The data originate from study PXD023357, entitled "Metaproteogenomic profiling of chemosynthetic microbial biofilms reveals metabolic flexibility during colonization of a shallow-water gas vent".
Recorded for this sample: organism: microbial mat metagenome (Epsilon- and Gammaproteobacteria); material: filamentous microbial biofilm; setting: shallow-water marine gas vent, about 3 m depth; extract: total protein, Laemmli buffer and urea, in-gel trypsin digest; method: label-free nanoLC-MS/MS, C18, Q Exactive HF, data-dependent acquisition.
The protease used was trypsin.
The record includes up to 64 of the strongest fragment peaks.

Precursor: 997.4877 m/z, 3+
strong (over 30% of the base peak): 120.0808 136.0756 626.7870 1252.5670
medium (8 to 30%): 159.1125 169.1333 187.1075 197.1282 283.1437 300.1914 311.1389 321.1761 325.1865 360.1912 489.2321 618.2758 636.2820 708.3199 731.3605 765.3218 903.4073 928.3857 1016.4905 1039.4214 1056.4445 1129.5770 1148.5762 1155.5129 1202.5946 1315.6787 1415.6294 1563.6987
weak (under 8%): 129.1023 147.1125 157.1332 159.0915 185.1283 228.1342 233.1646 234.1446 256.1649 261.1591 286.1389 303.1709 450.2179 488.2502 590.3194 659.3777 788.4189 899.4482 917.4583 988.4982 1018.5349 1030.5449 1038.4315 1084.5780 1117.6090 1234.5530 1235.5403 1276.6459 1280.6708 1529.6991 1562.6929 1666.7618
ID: SVLPVYEELN[Deamidated]GLLFYPVQYEGEESSK, 95%
Mods: deamidation on N10 | Formula: C138H204N28O46 | Monoisotopic mass: 2989.4485 Da | Intensity explained: 84% | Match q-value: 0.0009 | Precursor neutral mass: 2989.441 Da | Order taken from the database: S1-V2, P4-Y6, N10-G11, G21-E22
Peaks accounted for:
imm. F 120.0808
y1-H2O 129.1023
imm. Y 136.0756
y1 147.1125
a2 159.1125
PV-CO internal 169.1333
b2 187.1075
PV internal 197.1282
VQ internal 228.1342
LF-CO internal 233.1646
y2 234.1446
LF internal 261.1591
FY-CO internal 283.1437
LN[Deamidated]G internal 286.1389
b3 300.1914
FY internal 311.1389
y3 321.1761
PVQ internal 325.1865
PVY internal 360.1912
y4 450.2179
YPVQ internal 488.2502
PVYE internal 489.2321
y6-H2O 618.2758
y11(2+) 626.7870
y6 636.2820
b6 659.3777
y12(2+) 708.3199
PVYEEL internal 731.3605
y7 765.3218
b7 788.4189
b8-H2O 899.4482
b8 917.4583
y8 928.3857
b9 1030.5449
y9-H2O 1038.4315
y9-NH3 1039.4214
y9 1056.4445
y10 1155.5129
b11 1202.5946
y11-H2O 1234.5530
y11-NH3 1235.5403
y11 1252.5670
b12 1315.6787
y12 1415.6294
y13 1562.6929
y13 13C 1563.6987